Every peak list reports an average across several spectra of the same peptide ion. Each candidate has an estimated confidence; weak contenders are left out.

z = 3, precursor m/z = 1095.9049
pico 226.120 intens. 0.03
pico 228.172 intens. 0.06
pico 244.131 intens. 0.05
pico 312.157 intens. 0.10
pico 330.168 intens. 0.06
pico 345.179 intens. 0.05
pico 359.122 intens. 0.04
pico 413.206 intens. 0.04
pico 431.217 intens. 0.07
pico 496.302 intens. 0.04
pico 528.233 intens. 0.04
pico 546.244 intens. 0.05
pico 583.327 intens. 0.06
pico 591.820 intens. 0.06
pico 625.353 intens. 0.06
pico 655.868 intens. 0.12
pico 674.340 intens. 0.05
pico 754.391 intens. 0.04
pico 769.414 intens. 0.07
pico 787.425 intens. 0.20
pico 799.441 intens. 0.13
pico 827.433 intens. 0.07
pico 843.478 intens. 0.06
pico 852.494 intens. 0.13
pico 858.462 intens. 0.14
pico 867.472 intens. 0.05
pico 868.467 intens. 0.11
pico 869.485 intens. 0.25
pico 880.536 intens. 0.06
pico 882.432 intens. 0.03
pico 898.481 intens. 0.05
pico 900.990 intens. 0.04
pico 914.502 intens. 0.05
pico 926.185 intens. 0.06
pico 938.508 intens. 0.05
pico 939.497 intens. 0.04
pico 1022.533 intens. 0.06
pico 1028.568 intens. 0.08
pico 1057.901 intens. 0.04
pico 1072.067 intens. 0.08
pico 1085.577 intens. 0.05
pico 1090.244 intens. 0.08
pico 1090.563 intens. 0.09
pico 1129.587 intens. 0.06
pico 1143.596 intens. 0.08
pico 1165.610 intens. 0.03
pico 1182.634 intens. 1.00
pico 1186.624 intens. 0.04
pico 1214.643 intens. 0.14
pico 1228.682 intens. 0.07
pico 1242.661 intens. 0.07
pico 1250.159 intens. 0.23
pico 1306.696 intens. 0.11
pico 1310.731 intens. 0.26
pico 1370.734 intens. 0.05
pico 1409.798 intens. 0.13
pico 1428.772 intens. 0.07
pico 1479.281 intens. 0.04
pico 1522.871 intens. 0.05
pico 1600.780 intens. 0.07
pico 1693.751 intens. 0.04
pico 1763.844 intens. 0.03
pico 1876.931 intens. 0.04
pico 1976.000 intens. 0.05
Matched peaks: 496.30 = y4; 754.39 = y6 +EE; 867.47 = y7 +L; 938.51 = y8 +A; 1085.58 = y9 +F; 1182.63 = y10 +P; 591.82 = y10 2+; 1310.73 = y11 +K; 655.87 = y11 2+; 1409.80 = y12 +V; 1522.87 = y13 +L; 843.48 = y14 2+ +Y; 900.99 = y15 2+ +D; 1022.53 = y18 2+ +GAD; 1072.07 = y19 2+ +V; 1129.59 = y20 2+ +D; 1214.64 = y22 2+ +GL; 1250.16 = y23 2+ +A; 1306.70 = y24 2+ +I; 330.17 = b3 +DTL; 431.22 = b4 +T; 546.24 = b5 +D; 674.34 = b6 +K; 787.43 = b7 +I; 858.46 = b8 +A; 1028.57 = b10 +GL; 1143.60 = b11 +D; 1242.66 = b12 +V; 1370.73 = b14 +GA; 1600.78 = b16 +DD; 1763.84 = b17 +Y; 882.43 = b17 2+; 1876.93 = b18 +L; 1976.00 = b19 +V; 1165.61 = y10-NH3; 312.16 = b3-H2O; 413.21 = b4-H2O; 528.23 = b5-H2O; 769.41 = b7-H2O; 1090.24 = p-NH3 3+; 228.17 = internal VK; 244.13 = internal DK; 345.18 = internal TDK; 359.12 = internal GADD; 939.50 = y8 isotope; 1090.56 = p-NH3 3+ isotope
Candidates, best first: {"DTLTDKIAGLDVGADDYLVKPFALEELHAR": "99%"}
Mods: none
Formula: C147H233N37O48
Calculated mass: 3284.6929 Da
Share of listed intensity explained: 76%
Protein match: Transcriptional regulatory protein BasR (basR, P30843)
Order not fixed by the main ion series: D1-L3, G9-L10, G13-A14, L27-R30

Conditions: The sample originates from Escherichia coli. The spectra were recorded with HCD fragmentation.